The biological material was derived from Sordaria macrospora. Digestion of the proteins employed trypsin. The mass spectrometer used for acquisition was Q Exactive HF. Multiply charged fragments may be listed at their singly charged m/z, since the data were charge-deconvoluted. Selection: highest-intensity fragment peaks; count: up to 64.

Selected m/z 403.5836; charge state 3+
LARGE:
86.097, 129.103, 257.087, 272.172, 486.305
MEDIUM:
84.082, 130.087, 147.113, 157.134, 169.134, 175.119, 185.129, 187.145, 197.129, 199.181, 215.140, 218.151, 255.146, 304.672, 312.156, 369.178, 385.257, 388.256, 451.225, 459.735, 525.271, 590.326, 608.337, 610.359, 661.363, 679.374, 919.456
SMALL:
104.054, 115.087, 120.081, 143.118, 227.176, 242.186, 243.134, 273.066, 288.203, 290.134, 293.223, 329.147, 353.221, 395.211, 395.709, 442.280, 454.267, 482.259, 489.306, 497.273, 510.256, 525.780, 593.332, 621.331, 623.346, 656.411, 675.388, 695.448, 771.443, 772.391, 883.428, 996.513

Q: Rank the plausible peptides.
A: {"LKPVDGITLPR": "confident"}

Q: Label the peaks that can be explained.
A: [(86.097, "immonium L/I"), (486.305, "y4"), (272.172, "y2"), (255.146, "y2-NH3"), (169.134, "PV-CO internal"), (175.119, "y1"), (84.082, "immonium K-NH3"), (187.145, "IT-CO internal"), (385.257, "y3"), (369.178, "PVDG internal"), (215.140, "IT internal"), (312.156, "PVD internal"), (197.129, "PV internal"), (610.359, "b6"), (482.259, "PVDGI internal"), (593.332, "b6-NH3"), (656.411, "y6"), (771.443, "y7"), (242.186, "b2"), (353.221, "b7-H2O^2+")]

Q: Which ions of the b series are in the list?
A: b2 and b6.